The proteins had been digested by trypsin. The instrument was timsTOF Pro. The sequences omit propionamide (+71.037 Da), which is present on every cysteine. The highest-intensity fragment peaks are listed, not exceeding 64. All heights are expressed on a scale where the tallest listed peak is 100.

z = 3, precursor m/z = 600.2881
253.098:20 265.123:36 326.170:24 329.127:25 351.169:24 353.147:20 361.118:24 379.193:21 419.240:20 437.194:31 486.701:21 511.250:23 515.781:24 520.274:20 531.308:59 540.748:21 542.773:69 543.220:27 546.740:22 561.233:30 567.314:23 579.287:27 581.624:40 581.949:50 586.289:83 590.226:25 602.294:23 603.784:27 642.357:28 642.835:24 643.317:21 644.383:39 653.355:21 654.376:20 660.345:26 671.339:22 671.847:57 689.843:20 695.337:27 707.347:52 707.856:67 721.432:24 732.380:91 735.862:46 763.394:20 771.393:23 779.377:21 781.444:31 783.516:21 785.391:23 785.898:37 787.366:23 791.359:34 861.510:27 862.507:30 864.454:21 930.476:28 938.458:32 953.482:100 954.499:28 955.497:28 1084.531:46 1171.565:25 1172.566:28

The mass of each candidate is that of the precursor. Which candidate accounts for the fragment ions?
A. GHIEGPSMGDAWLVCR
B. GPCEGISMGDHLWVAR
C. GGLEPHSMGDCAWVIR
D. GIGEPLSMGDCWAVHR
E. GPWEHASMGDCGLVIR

B = GPCEGISMGDHLWVAR. Matching b and y ions: 0 for A, 12 for B, 1 for C, 2 for D and 0 for E.

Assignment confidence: 0.99
Explained peaks: 329.127 = b3, 361.118 = int CEG, 531.308 = y4, 542.773 = y9^2, 586.289 = y10^2, 642.835 = y11^2, 644.383 = y5, 671.339 = y12^2, 735.862 = y13^2, 781.444 = y6, 953.482 = y8, 1084.531 = y9, 1171.565 = y10, 1172.566 = y10 13C